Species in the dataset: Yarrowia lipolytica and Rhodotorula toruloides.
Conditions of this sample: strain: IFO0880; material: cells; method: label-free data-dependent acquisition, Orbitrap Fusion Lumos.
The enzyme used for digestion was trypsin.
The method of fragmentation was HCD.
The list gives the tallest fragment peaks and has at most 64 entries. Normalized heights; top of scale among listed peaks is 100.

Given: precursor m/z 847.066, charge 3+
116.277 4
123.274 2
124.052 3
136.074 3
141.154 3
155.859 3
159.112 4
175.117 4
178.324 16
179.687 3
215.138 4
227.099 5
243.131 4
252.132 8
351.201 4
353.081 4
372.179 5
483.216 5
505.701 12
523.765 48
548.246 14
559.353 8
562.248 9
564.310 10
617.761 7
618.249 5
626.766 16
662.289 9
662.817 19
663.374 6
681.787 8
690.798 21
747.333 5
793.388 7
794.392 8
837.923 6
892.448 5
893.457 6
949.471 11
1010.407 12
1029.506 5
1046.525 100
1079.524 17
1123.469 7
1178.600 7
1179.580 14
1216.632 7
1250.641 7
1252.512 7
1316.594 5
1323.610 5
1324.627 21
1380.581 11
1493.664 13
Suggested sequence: SVEM[+31.9898]HHEQLEAGLPGDNVGFNVK (prob. 35%); alternatively something unlisted (prob. 65%)
Precursor neutral mass: 2538.176 Da
Interpreted peaks:
m/z 159.112: a2
m/z 483.216: PGDNV internal
m/z 505.701: b8++
m/z 523.765: y10++
m/z 562.248: b9++
m/z 564.310: y5
m/z 617.761: b10-H2O++
m/z 618.249: b10-NH3++
m/z 626.766: b10++
m/z 662.289: b11++
m/z 663.374: y6
m/z 681.787: b12-H2O++
m/z 690.798: b12++
m/z 747.333: b13++
m/z 892.448: y8
m/z 949.471: y9
m/z 1010.407: b8
m/z 1029.506: y10-NH3
m/z 1046.525: y10
m/z 1123.469: b9
m/z 1216.632: y12
m/z 1252.512: b10
m/z 1380.581: b12
m/z 1493.664: b13